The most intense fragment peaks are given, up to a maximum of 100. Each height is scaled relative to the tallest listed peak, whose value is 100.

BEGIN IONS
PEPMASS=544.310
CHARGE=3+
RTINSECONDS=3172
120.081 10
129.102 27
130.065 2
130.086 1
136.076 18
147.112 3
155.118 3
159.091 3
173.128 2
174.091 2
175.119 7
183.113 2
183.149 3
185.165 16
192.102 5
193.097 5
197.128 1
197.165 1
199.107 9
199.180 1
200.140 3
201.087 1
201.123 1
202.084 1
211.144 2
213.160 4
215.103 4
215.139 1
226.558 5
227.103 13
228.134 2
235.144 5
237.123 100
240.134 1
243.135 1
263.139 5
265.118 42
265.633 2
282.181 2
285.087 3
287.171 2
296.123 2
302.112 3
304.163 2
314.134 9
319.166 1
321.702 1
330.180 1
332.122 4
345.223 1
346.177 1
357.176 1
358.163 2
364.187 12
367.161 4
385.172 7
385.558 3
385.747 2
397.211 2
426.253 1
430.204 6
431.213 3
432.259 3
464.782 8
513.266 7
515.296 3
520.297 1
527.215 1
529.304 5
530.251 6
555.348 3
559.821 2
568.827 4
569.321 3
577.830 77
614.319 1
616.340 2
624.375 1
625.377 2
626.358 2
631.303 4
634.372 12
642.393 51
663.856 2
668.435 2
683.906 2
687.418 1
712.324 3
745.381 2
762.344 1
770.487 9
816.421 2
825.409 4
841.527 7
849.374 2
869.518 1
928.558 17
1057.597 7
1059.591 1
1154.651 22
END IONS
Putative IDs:
1) TYVIPESAKPISGLR | almost certain, 99%
Modifications: none; Intensity explained: 75%; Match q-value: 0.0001; Taxon: Fervidobacterium pennivorans; Neutral mass: 1629.908 Da
Fragment annotation: 175.119 is y1 | 345.223 is y3 | 432.259 is y4 | 642.393 is y6 | 321.702 is y6^2+ | 770.487 is y7 | 385.747 is y7^2+ | 841.527 is y8 | 928.558 is y9 | 464.782 is y9^2+ | 1057.597 is y10 | 529.304 is y10^2+ | 1154.651 is y11 | 577.830 is y11^2+ | 634.372 is y12^2+ | 683.906 is y13^2+ | 265.118 is b2 | 364.187 is b3 | 520.297 is y10-18^2+ | 568.827 is y11-18^2+ | 569.321 is y11-17^2+ | 346.177 is b3-18 | 663.856 is b13-17^2+ | 237.123 is a2 | 173.128 is int IS-28 | 183.113 is int IS-18 | 183.149 is int IP-28 | 185.165 is int VI-28 | 199.107 is int PE-28 | 200.140 is int AK | 201.123 is int IS | 211.144 is int IP | 213.160 is int VI | 227.103 is int PE | 235.144 is int YV-28 | 263.139 is int YV | 287.171 is int SAK | 296.123 is int PES-18 | 314.134 is int PES | 385.172 is int PESA | 513.266 is int PESAK | 136.076 is Y immonium

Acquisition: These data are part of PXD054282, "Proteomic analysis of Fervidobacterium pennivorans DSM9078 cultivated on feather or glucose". The analysed material came from Fervidobacterium pennivorans DSM 9078. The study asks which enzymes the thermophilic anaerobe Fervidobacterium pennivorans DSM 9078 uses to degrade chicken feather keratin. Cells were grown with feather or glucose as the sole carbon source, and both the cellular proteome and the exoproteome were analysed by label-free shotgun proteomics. The sample: strain: DSM 9078; genome: CP003260. Digest: trypsin. The instrument was Orbitrap Exploris 480.